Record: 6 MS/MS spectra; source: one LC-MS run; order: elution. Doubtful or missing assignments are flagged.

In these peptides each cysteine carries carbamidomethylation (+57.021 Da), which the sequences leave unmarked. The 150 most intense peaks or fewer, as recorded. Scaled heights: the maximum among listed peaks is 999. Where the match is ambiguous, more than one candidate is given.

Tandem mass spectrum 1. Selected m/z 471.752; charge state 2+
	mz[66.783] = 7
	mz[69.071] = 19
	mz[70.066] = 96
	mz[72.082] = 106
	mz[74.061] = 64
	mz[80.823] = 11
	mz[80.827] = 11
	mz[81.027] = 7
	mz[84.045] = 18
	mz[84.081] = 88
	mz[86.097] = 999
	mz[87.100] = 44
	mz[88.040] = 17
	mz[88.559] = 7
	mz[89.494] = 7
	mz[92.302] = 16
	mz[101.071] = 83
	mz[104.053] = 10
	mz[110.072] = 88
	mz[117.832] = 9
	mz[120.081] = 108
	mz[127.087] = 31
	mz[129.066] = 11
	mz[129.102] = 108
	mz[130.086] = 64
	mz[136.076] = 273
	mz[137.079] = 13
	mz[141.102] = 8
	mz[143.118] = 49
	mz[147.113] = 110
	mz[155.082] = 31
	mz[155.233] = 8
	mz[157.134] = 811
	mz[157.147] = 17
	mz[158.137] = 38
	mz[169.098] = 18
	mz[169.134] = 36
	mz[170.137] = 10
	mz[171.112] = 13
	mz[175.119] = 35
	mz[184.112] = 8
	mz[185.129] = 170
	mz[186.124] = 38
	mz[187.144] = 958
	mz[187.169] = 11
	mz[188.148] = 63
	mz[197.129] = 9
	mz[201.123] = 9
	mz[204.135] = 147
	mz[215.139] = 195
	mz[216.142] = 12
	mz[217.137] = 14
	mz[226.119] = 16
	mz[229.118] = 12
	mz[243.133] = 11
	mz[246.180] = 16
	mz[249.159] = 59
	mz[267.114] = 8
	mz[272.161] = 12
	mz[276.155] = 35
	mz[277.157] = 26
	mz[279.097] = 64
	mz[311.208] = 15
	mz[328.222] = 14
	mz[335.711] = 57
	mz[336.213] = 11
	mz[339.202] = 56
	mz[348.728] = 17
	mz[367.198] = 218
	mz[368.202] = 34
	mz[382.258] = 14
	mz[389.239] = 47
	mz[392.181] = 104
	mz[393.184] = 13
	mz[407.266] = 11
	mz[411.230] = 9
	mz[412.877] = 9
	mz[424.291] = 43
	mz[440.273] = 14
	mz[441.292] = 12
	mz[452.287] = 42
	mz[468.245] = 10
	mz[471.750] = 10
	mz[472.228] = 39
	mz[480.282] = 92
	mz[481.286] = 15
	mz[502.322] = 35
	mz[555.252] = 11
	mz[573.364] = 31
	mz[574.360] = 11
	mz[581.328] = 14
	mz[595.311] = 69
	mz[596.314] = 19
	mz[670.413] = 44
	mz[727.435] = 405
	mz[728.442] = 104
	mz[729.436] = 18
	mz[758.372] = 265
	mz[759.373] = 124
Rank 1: AIYDIYGK
How sure: high
Competing matches: none
Mods: none
Elemental formula: C45H67N9O13
Calculated mass: 941.4858 Da
Explained intensity: 54%
From protein: DnaJ homolog subfamily C member 11 (Dnajc11, Q5U458)
Order taken from the database: A1-I2
Marked peaks: immonium K-17 = 84.081 | immonium L/I = 86.097 | immonium L/I iso1 = 87.100 | immonium D = 88.040 | y1-18 = 129.102 | y1-17 = 130.086 | immonium Y = 136.076 | immonium Y iso1 = 137.079 | y1 = 147.113 | a2 = 157.134 | a2 iso1 = 158.137 | b2 = 185.129 | y2-18 = 186.124 | int(DI-28) = 201.123 | y2 = 204.135 | int(DI) = 229.118 | int(IY-28) = 249.159 | int(IY) = 277.157 | int(YD) = 279.097 | y3 = 367.198 | y3 iso1 = 368.202 | int(IYD) = 392.181 | int(IYD) iso1 = 393.184 | p^2+ = 471.750 | y4 = 480.282 | y4 iso1 = 481.286 | y5 = 595.311 | y5 iso1 = 596.314 | y6 = 758.372 | y6 iso1 = 759.373

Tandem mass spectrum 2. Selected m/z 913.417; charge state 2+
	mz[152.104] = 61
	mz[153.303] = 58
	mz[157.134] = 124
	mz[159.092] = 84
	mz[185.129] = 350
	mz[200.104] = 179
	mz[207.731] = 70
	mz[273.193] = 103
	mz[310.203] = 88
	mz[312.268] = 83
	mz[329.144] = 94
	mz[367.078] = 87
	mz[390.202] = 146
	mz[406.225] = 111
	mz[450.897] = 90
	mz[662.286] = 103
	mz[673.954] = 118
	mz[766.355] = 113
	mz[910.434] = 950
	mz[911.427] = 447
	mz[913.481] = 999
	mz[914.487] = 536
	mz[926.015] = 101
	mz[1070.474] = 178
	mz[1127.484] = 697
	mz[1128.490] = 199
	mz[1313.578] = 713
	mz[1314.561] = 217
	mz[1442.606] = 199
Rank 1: ALAQEWGCPFMETSAK
How sure: fairly high
Competing matches: none
Mods: only the fixed ones
Elemental formula: C80H120N20O25S2
Calculated mass: 1824.8175 Da
Explained intensity: 53%
From protein: Ras-related protein Rap-2c (Rap2c, Q8BU31)
Order taken from the database: A1-L2, A3-Q4, P9-E12, T13-K16
Marked peaks: a2 = 157.134 | immonium W = 159.092 | b2 = 185.129 | int(AQ) = 200.104 | int(AQE) = 329.144 | y4 = 406.225 | y8 = 910.434 | y9 = 1070.474 | y10 = 1127.484 | y10 iso1 = 1128.490 | y11 = 1313.578 | y12 = 1442.606

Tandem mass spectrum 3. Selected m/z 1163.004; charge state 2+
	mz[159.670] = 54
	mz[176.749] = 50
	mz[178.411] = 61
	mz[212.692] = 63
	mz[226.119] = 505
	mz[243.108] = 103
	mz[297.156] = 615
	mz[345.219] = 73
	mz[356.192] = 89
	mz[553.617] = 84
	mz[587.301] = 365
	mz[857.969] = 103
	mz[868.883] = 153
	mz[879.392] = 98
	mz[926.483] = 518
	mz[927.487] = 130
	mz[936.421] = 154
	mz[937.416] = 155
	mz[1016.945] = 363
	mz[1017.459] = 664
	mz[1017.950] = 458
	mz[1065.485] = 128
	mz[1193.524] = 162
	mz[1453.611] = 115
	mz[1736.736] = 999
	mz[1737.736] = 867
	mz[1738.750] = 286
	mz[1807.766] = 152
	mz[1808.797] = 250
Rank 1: YEPQAPWMEQEGPEYWER
How sure: fairly high
Competing matches: none
Mods: none
Elemental formula: C106H141N25O33S
Calculated mass: 2323.9844 Da
Explained intensity: 54%
Order taken from the database: Y1-E2, P3-Q4, P6-W7, M8-E9, P13-R18
Marked peaks: int(PQA) = 297.156 | y13^2+ = 868.883 | y6 = 879.392 | y7 = 936.421 | y7 iso1 = 937.416 | y16^2+ = 1016.945 | y8 = 1065.485 | y9 = 1193.524 | y11 = 1453.611 | y13 = 1736.736 | y13 iso1 = 1737.736 | y13 iso2 = 1738.750 | y14 = 1807.766

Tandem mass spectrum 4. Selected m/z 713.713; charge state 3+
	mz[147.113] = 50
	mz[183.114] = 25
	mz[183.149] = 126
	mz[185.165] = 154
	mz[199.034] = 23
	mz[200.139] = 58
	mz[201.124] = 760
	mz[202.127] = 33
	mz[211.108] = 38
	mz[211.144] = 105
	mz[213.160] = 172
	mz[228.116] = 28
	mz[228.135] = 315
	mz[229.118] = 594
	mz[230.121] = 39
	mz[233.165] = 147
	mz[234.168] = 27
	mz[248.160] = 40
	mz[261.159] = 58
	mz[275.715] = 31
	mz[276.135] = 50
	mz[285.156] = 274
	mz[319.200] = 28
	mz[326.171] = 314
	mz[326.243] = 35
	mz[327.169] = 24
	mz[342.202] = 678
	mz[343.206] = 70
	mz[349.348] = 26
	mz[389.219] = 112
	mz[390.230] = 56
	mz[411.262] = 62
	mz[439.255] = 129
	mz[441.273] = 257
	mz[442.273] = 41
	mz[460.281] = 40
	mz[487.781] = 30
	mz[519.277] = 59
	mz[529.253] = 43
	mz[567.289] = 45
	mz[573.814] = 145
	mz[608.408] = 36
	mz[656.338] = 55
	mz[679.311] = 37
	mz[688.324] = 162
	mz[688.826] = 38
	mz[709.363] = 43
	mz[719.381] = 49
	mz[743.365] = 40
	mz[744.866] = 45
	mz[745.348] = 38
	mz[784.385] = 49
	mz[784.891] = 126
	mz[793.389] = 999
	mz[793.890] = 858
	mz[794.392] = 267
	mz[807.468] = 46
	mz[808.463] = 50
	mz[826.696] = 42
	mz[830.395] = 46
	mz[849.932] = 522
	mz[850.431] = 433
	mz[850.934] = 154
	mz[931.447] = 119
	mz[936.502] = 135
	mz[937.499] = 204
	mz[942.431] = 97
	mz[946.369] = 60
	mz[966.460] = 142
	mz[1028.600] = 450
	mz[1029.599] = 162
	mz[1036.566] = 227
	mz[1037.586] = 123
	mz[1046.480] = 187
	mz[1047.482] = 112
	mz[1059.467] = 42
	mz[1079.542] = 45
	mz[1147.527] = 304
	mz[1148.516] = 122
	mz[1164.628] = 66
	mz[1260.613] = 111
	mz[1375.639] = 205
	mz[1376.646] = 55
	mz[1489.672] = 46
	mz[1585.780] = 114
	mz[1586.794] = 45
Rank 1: DILVLPLDLTDTSSHEAATK
How sure: high
Competing matches: none
Mods: none
Elemental formula: C93H155N23O34
Calculated mass: 2138.1107 Da
Explained intensity: 69%
From protein: Dehydrogenase/reductase SDR family member 7 (Dhrs7, Q9CXR1)
Order taken from the database: D1-I2
Marked peaks: y1 = 147.113 | int(LP-28) = 183.149 | int(LV-28) = 185.165 | a2 = 201.124 | a2 iso1 = 202.127 | b2-18 = 211.108 | int(LP) = 211.144 | int(LV) = 213.160 | b2 = 229.118 | b2 iso1 = 230.121 | y2 = 248.160 | y3 = 319.200 | int(PLD) = 326.171 | int(ILV) = 326.243 | b3 = 342.202 | b3 iso1 = 343.206 | y4 = 390.230 | int(LPLD) = 439.255 | b4 = 441.273 | b4 iso1 = 442.273 | y5 = 519.277 | y6 = 656.338 | y13-18^2+ = 679.311 | y13^2+ = 688.324 | y13^2+ iso1 = 688.826 | y7 = 743.365 | y14^2+ = 744.866 | y15-18^2+ = 784.385 | y15^2+ = 793.389 | y15^2+ iso1 = 793.890 | y15^2+ iso2 = 794.392 | y8 = 830.395 | y16^2+ = 849.932 | y16^2+ iso1 = 850.431 | y16^2+ iso2 = 850.934 | y9 = 931.447 | y10 = 1046.480 | y10 iso1 = 1047.482 | y11 = 1147.527 | y12 = 1260.613 | y13 = 1375.639 | y13 iso1 = 1376.646 | y15 = 1585.780 | y15 iso1 = 1586.794

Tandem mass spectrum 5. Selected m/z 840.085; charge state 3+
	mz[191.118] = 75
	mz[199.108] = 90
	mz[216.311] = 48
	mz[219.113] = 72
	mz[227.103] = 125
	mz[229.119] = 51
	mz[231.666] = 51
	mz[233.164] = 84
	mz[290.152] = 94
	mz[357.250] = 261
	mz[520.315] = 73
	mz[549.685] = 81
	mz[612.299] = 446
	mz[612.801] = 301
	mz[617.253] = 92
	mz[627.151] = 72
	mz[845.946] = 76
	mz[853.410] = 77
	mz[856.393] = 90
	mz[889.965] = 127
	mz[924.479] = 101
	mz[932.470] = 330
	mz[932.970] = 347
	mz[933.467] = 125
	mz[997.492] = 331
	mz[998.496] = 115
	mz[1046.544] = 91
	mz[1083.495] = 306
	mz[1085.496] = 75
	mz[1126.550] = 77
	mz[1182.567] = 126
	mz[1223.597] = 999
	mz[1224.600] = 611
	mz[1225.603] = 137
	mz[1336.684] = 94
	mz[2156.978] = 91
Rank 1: FLTDQSYIDVLPEFQDSYPIK
How sure: fairly high
Competing matches: none
Mods: none
Elemental formula: C118H172N24O37
Calculated mass: 2517.2315 Da
Explained intensity: 67%
From protein: Hepatocyte growth factor receptor (Met, F8VQL0)
Order taken from the database: F1-D9, F14-S17, P19-K21
Marked peaks: int(PE-28) = 199.108 | int(PE) = 227.103 | int(ID) = 229.119 | a2 = 233.164 | y3 = 357.250 | y4 = 520.315 | y10^2+ = 612.299 | y10^2+ iso1 = 612.801 | y8 = 997.492 | y8 iso1 = 998.496 | b9 = 1083.495 | y9 = 1126.550 | b10 = 1182.567 | y10 = 1223.597 | y10 iso1 = 1224.600 | y10 iso2 = 1225.603 | y11 = 1336.684

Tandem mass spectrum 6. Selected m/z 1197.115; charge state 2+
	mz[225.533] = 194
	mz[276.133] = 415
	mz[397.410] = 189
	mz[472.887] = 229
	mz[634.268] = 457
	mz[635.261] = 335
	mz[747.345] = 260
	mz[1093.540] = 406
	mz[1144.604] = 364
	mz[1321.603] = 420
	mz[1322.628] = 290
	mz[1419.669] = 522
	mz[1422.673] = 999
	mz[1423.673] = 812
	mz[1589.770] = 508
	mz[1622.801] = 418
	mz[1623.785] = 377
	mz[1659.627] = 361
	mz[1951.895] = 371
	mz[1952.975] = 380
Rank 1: TALGVSELTVTDLFQAIDQEDK
How sure: low
Competing matches: none
Marked peaks: y5 = 634.268 | y6 = 747.345 | y11 = 1321.603 | y12 = 1422.673 | y12 iso1 = 1423.673 | y14 = 1622.801

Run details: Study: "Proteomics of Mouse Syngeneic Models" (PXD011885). Material from Mus musculus was analysed. Lysis in 100 mM sodium carbonate; 20,000 g pellet as membrane fraction solubilised in RIPA; FASP digestion with trypsin/LysC; nano-LC C18 EASY-Spray column on Q Exactive, label-free (LFQ). Proteins were subjected to digestion with trypsin. MS/MS on Q Exactive, fragmentation by HCD.